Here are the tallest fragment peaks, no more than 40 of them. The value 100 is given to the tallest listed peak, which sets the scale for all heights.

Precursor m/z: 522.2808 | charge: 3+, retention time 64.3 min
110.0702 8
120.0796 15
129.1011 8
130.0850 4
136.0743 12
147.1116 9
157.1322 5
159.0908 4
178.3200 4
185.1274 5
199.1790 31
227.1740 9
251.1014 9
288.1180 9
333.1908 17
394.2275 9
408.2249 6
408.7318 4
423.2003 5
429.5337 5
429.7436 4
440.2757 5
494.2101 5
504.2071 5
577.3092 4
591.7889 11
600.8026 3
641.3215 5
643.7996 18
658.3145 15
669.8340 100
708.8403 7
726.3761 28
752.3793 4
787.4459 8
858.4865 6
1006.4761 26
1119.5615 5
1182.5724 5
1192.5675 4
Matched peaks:
- y1 +K, 147.11
- y2 +W, 333.19
- y9, 1182.57
- y9^2+, 591.79
- y10^2+ +V, 641.32
- y11^2+ +G, 669.83
- y12^2+ +I, 726.38
- b2 +II, 227.17
- y1-18, 129.10
- y1-17, 130.09
- a2, 199.18
- immonium Y, 136.07
- immonium W, 159.09
Peptide call: IIGVYMIRGNDWK
Est. probability: 99%
PTMs: none | Precursor error: -1.7 ppm | Explained intensity: 54% | Bond coverage: 6 of 12 | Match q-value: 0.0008 | Residues the ladder does not order: Y5-D11

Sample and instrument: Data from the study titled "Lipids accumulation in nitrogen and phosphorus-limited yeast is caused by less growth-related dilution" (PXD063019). Species in the dataset: Yarrowia lipolytica and Rhodotorula toruloides. Conditions of this sample: strain: IFO0880; material: cells; method: label-free data-dependent acquisition, Orbitrap Fusion Lumos. Digestion was done with trypsin. Ions fragmented via HCD.